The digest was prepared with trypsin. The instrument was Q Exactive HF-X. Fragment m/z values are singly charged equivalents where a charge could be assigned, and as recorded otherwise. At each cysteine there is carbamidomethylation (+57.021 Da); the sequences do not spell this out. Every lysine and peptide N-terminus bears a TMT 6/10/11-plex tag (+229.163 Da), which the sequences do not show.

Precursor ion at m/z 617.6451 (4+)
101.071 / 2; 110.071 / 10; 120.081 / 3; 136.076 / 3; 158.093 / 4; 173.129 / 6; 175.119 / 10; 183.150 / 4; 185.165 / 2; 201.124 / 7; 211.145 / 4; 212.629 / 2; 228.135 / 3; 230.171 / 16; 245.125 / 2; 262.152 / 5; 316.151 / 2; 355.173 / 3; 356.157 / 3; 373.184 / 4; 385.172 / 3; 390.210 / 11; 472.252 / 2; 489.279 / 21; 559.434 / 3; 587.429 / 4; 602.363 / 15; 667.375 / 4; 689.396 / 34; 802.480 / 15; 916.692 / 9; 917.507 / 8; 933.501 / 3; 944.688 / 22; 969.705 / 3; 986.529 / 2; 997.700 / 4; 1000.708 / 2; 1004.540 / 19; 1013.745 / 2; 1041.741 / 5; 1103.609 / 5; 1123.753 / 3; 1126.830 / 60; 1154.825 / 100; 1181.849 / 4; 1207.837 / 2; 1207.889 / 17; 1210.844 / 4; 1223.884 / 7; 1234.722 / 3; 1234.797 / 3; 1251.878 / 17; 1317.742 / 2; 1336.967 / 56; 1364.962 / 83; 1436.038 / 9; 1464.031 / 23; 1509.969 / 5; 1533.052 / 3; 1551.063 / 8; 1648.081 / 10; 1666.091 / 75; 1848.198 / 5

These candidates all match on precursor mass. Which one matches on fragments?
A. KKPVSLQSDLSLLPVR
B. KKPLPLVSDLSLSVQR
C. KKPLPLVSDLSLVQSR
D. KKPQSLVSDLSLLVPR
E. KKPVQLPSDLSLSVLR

KKPLPLVSDLSLVQSR, option C.

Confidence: 0.99
Assignments: 101.07 Q immonium, 158.09 y1-NH3, 173.13 int. LS-CO, 175.12 y1, 183.15 int. PL-CO, 201.12 int. LS, 211.15 int. PL, 228.14 int. VQ, 230.17 tag ion, 245.13 y2-NH3, 262.15 y2, 316.15 int. SDL, 373.18 y3-NH3, 390.21 y3, 472.25 y4-NH3, 489.28 y4, 559.43 a1, 587.43 b1, 602.36 y5, 689.40 y6, 802.48 y7, 916.69 a2, 917.51 y8, 944.69 b2, 986.53 y9-H2O, 1004.54 y9, 1013.75 a3, 1041.74 b3, 1103.61 y10, 1126.83 a4, 1154.83 b4, 1223.88 a5, 1251.88 b5, 1336.97 a6, 1364.96 b6, 1436.04 a7, 1464.03 b7, 1533.05 b8-H2O, 1551.06 b8, 1648.08 b9-H2O, 1666.09 b9, 1848.20 b11-H2O